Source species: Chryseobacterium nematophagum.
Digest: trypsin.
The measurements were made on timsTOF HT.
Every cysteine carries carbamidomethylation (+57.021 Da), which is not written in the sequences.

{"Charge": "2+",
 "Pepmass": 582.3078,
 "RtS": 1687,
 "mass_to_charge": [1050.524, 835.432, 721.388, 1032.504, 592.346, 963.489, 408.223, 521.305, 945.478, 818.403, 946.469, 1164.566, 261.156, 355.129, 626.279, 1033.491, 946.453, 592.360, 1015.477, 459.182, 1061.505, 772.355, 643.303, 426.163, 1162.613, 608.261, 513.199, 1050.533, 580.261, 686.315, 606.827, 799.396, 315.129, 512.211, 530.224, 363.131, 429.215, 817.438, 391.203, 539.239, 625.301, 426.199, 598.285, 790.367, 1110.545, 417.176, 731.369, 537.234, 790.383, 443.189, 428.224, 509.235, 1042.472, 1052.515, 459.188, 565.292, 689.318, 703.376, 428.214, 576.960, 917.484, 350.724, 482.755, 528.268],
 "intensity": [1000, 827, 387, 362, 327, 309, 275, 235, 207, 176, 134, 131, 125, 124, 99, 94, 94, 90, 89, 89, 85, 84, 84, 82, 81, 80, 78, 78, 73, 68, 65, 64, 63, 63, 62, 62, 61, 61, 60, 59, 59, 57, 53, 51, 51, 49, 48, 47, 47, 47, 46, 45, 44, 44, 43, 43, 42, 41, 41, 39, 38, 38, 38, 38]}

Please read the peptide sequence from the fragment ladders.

With a charge of 2+, the precursor at m/z 582.3078 amounts to 1162.601 Da as a neutral molecule.

y ladder from the C-terminus, baseline water + proton = 19.018:
y2 261.156: +242.138 = a gap, perhaps E + L/I, or K + N
y3 408.223: +147.067 = F
y4 521.305: +113.082 = L/I
y5 592.346: +71.041 = A
y6 721.388: +129.042 = E
y7 835.432: +114.044 = N
y8 963.489: +128.057 = Q
y9 1050.524: +87.035 = S
Remainder from the last y ion to MH+: 113.08 = L/I

So far the sequence reads LSQNEALF<gap 242.138>, with masses in place of the unread parts. Each L may be isoleucine.

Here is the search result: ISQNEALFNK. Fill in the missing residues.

242.138 Da is NK, whose residues add up to 242.138.
Total: 1162.598 Da calculated, 1162.601 Da from the precursor.

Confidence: 99%
Explained peaks:
y2 261.16
y3 408.22
y4 521.31
y5 592.35
y6 721.39
y7 835.43
y8 963.49
y9 1050.52
b6 643.30
y6-H2O 703.38
y7-NH3 818.40
y8-H2O 945.48
y8-NH3 946.47
y9-H2O 1032.50
y9-NH3 1033.49
b4-NH3 426.20
b6-NH3 626.28
int. NEA 315.13
int. NEAL 428.21
int. QNEA 443.19
int. SQNE 459.18